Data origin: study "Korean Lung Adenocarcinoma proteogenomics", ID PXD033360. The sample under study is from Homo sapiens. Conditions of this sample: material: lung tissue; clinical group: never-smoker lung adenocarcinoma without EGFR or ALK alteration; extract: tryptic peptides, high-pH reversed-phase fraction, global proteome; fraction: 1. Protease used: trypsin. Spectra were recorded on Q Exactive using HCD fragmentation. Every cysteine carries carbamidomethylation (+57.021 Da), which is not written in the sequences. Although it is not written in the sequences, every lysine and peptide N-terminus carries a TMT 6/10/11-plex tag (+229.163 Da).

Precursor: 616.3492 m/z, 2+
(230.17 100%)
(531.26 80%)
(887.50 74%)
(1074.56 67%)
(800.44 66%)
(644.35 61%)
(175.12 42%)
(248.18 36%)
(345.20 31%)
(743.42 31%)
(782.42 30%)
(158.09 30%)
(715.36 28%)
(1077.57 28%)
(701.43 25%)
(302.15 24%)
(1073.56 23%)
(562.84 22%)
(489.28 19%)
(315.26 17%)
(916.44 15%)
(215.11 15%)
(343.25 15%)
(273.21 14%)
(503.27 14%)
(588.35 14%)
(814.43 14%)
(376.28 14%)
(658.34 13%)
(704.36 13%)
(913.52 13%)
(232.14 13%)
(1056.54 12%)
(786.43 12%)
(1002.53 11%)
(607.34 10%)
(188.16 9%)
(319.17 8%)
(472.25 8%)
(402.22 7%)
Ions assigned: 175.12 y1+, 232.14 y2+, 319.17 y3+, 489.28 y5+, 588.35 y6+, 701.43 y7+, 887.50 y9+, 345.20 b1+, 402.22 b2+, 531.26 b3+, 644.35 b4+, 743.42 b5+, 800.44 b6+, 913.52 b7+, 158.09 y1-NH3+, 215.11 y2-NH3+, 302.15 y3-NH3+, 472.25 y5-NH3+, 503.27 a3+, 607.34 parent-H2O++, 230.17 intact tag
Matches:
1) DGEIVGLSGR (very likely)
Modifications: only the fixed ones; Molecular formula: C49[13C]4H91N14[15N]O18; Precursor mass error: +5.5 ppm; Bonds covered: 9 of 9; Protein's organism: Homo sapiens; Precursor neutral mass: 1230.684 Da; Order taken from the database: none